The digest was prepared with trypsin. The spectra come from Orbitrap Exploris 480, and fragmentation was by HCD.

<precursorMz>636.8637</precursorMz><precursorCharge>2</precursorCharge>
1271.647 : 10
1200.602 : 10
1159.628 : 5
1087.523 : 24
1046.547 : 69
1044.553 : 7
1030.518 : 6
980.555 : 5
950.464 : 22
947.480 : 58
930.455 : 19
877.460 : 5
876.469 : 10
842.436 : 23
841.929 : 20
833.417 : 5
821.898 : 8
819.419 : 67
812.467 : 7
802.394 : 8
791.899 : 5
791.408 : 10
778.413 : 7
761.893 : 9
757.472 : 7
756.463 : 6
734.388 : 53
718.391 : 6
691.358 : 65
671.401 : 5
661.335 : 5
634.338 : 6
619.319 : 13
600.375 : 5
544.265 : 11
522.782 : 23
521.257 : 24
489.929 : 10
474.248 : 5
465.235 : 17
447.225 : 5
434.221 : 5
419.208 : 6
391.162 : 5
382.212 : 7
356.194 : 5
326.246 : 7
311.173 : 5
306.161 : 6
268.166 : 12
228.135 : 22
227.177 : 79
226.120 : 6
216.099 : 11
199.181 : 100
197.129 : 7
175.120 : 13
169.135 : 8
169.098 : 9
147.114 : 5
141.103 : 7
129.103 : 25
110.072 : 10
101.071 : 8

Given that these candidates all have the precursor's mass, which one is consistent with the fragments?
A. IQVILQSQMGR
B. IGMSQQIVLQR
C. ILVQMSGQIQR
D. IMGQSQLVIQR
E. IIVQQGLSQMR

Chosen: E (IIVQQGLSQMR). Matched b and y ions by option: 3 for A, 3 for B, 8 for C, 3 for D and 12 for E.

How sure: firm, 99%
Peak assignments: 175.120 y1, 306.161 y2, 434.221 y3, 521.257 y4, 634.338 y5, 691.358 y6, 819.419 y7, 947.480 y8, 1046.547 y9, 1159.628 y10, 227.177 b2, 326.246 b3, 802.394 y7-NH3, 930.455 y8-NH3, 465.235 y8-H2O++, 199.181 a2, 216.099 int SQ, 228.135 int VQ, 356.194 int VQQ, 101.071 imm(Q)